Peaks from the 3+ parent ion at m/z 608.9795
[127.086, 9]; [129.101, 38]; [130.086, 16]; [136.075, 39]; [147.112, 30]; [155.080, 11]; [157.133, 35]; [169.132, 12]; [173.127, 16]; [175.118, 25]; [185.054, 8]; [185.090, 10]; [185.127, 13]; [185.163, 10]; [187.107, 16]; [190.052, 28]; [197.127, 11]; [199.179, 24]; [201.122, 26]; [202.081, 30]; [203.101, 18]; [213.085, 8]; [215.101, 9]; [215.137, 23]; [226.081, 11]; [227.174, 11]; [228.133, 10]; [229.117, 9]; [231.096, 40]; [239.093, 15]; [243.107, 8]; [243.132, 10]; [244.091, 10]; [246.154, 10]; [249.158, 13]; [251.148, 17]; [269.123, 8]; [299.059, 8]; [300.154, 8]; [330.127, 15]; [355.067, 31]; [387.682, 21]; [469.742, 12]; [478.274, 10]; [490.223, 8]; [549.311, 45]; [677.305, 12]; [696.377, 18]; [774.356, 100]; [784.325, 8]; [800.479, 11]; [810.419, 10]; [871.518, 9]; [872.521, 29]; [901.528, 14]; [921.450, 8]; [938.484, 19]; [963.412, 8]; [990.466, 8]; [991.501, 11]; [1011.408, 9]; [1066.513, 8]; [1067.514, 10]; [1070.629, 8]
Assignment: HLLNAFNQIPGNETEK (prob. 0.99)
Chemical formula: C80H125N23O26
Theoretical neutral mass: 1823.9166 Da
Backbone bonds with an ion: 9 of 15
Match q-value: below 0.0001
Neutral mass: 1823.917 Da
Order taken from the database: H1-L2, L3-N4, G11-E15
Fragment assignments: 774.356 is y7, 549.311 is b5, 129.101 is y1-H2O, 147.112 is y1, 387.682 is y7 2+, 938.484 is b8, 696.377 is b6, 251.148 is b2, 130.086 is y1-NH3, 469.742 is b8 2+, 677.305 is y6, 478.274 is b4, 810.419 is b7, 269.123 is PGN internal, 921.450 is b8-NH3

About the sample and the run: Material from Sparus aurata was analysed. Recorded for this sample: material: skin mucus; treatment: repeated net-handling. Cleavage enzyme: trypsin. MS instrument: Q Exactive.